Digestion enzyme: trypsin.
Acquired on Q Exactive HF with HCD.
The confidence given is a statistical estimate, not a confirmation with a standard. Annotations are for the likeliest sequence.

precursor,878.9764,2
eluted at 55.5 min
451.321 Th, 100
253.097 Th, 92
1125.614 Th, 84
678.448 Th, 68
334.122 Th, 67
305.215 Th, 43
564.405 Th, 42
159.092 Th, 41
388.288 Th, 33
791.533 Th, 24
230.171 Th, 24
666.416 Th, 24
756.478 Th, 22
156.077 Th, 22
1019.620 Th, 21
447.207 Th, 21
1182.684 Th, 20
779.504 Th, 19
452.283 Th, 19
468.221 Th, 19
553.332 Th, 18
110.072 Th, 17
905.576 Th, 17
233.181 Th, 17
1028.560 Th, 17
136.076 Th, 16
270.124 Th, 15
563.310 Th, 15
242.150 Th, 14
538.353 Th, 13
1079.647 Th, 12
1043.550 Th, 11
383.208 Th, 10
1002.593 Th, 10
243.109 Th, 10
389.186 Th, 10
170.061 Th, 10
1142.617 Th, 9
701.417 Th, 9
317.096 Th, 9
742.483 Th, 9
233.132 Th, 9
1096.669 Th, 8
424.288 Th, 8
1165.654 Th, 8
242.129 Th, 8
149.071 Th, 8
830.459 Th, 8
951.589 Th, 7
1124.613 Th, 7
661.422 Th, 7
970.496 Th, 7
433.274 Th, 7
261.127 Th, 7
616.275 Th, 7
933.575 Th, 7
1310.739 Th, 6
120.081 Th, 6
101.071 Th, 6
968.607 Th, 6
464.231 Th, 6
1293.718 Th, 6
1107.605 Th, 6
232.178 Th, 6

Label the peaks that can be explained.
[(451.321, "y1 +K[TMTpro]"), (564.405, "y2 +L"), (678.448, "y3 +N"), (791.533, "y4 +L"), (905.576, "y5 +N"), (1019.620, "y6 +N"), (1182.684, "y7 +Y"), (1310.739, "y8 +Q"), (334.122, "b2 +WM[Oxidation]"), (447.207, "b3 +I"), (661.422, "y3-NH3"), (1002.593, "y6-NH3"), (1165.654, "y7-NH3"), (1293.718, "y8-NH3"), (270.124, "b2-CH4SO"), (383.208, "b3-CH4SO"), (389.186, "int M[Oxidation]IQ"), (101.071, "Q immonium"), (136.076, "Y immonium"), (159.092, "W immonium"), (305.215, "whole tag")]

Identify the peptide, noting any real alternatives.
WM[Oxidation]IQYNNLNLK[TMTpro]
Reliability: 98%

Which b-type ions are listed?
b2 and b3.

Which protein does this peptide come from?
C-1-tetrahydrofolate synthase, cytoplasmic (MTHFD1, P11586), residues 303 to 313.

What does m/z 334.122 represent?
The signal at m/z 334.122 is annotated b2: the first 2 residues (WM), charge 1+.

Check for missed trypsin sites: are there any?
Zero.